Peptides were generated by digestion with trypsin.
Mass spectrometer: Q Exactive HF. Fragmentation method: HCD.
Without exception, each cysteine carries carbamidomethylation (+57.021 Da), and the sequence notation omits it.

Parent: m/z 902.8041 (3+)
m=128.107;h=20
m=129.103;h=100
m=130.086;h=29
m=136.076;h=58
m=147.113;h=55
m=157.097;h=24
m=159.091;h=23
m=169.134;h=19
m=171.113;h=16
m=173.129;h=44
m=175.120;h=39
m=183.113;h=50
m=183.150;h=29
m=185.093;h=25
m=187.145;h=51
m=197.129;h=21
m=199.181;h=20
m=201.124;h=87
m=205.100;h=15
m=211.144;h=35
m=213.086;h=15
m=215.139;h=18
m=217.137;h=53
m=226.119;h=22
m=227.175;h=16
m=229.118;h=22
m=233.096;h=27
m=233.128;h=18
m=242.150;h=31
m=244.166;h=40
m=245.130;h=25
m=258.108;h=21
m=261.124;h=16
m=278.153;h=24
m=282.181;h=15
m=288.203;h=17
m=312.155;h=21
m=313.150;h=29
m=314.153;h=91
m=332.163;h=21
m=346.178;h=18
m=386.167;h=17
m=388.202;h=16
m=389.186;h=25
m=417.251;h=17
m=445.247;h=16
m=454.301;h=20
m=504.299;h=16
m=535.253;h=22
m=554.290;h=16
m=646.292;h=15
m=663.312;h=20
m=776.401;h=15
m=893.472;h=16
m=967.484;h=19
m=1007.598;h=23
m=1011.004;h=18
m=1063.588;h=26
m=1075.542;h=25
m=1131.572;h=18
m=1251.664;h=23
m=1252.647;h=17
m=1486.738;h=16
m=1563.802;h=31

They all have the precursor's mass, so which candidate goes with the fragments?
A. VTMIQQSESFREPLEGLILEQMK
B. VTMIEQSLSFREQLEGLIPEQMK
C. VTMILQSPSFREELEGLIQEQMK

C
b and y ions with a match: 7 for A, 7 for B and 12 for C.

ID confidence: 99%
Peaks accounted for:
  129.103 y1-H2O
  130.086 y1-NH3
  147.113 y1
  173.129 a2
  183.113 b2-H2O
  201.124 b2
  261.124 y2-NH3
  278.153 y2
  313.150 internal-QSP
  314.153 b3-H2O
  332.163 b3
  346.178 internal-TMI
  386.167 internal-QEQ
  388.202 y3-H2O
  389.186 y3-NH3
  417.251 a4
  445.247 b4
  535.253 y4
  646.292 y5-NH3
  663.312 y5
  776.401 y6
  967.484 y16++
  1011.004 y17++
  1075.542 y9
  1131.572 y19++
Likely interfering peptide: AAVPSGASTGIYEALELR, charge 2, m/z 902.98; its peaks: y1 175.120, b3 242.150, y2 288.203, b7 554.290, y7 893.472, y11 1251.664, y15 1563.802